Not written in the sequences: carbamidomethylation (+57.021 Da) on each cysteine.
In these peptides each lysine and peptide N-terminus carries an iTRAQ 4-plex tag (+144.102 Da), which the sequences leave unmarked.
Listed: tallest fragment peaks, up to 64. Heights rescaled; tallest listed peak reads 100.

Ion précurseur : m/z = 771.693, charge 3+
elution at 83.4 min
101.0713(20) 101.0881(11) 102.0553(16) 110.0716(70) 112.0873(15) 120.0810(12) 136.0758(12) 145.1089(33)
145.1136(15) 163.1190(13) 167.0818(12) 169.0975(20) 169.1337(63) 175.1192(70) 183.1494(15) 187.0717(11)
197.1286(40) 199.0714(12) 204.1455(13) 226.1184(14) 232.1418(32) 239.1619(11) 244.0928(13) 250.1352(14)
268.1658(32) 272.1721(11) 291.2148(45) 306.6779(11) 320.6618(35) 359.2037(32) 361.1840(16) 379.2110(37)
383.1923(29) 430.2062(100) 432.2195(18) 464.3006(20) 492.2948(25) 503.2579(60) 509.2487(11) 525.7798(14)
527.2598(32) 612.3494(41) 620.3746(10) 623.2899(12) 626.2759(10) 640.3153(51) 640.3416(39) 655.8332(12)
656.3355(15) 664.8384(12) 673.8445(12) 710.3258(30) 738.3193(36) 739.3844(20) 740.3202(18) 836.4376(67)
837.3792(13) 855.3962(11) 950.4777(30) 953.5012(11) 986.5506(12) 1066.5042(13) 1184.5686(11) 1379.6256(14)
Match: SES[Phospho]PIPVADQDNPVHAQER
Estimated probability: 0.99
Next best: none in contention
Modified residues: phosphorylation on S3; Molecular formula: C91[13C]3H150N28[15N]O37P; Intensity explained: 65%; Bonds covered: 11 of 18; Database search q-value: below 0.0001; Protein: Zinc finger BED domain-containing protein 6 (Zbed6, D2EAC2); Protein positions: 381-399; Order not shown by the fragments: S3-I5, P6-V7, A8-D11, Q17-E18
Explained peaks:
imm(Q)	101.0713
imm(E)	102.0553
imm(H)	110.0716
imm(R-17)	112.0873
cleaved tag	145.1089
internal PV-28	169.1337
y1	175.1192
internal AD	187.0717
internal PV	197.1286
a1	204.1455
b1	232.1418
internal DQ	244.0928
internal PVA	268.1658
y5(2+)	320.6618
b2	361.1840
internal PVAD	383.1923
b3-98	430.2062
y3	432.2195
y4	503.2579
b4-98	527.2598
y5-17	623.2899
internal PVADQD	626.2759
y5	640.3153
b5-98	640.3416
a5	710.3258
b5	738.3193
y6	739.3844
y7	836.4376
y8	950.4777
y12	1379.6256

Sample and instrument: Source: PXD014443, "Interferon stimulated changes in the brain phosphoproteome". The sample originates from Mus musculus. The sample: material: primary astrocytes; extract: singly phosphorylated peptides; fraction: 2. The protein sample was treated with trypsin for digestion. Spectra from Q Exactive.